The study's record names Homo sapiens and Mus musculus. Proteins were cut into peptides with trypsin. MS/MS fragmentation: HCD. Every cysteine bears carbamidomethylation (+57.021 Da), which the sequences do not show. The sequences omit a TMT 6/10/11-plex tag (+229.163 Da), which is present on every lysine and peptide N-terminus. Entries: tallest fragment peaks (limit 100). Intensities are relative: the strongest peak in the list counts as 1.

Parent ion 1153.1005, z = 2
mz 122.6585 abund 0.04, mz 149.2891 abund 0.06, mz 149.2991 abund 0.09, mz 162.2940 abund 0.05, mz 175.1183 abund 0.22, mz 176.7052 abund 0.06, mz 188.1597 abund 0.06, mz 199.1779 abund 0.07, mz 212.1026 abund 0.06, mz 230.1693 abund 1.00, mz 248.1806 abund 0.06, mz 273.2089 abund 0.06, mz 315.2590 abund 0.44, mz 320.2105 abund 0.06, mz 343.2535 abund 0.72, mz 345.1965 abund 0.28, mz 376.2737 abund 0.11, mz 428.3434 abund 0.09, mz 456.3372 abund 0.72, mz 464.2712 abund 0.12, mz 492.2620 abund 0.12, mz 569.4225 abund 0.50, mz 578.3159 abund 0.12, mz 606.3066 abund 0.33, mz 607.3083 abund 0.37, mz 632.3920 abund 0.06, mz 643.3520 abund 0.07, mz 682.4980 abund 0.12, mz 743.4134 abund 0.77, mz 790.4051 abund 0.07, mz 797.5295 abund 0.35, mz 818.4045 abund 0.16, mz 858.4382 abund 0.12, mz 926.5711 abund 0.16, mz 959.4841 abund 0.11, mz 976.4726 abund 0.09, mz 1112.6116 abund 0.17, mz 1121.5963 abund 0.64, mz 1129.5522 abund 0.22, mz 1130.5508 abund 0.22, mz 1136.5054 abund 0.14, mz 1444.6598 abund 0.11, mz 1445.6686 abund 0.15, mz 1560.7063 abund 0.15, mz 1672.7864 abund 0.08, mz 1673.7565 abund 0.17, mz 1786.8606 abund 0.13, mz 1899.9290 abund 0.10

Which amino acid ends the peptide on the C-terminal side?
Arginine, symbol R.

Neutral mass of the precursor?
By the relation M = (m/z − 1.00728) × 2, M is 2304.186 Da.

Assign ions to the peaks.
175.12 = y1; 743.41 = y7; 858.44 = y8; 959.48 = y9; 343.25 = b1; 456.34 = b2; 569.42 = b3; 682.50 = b4; 797.53 = b5; 926.57 = b6; 1129.55 = y11-CH4SO; 1444.66 = y14-CH4SO; 315.26 = a1; 428.34 = a2; 230.17 = intact tag; 1130.55 = y11-CH4SO iso1; 1445.67 = y14-CH4SO iso1

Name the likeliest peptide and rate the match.
IIILDEADSM(+15.99)TDGAQQALR
Estimated confidence: 0.99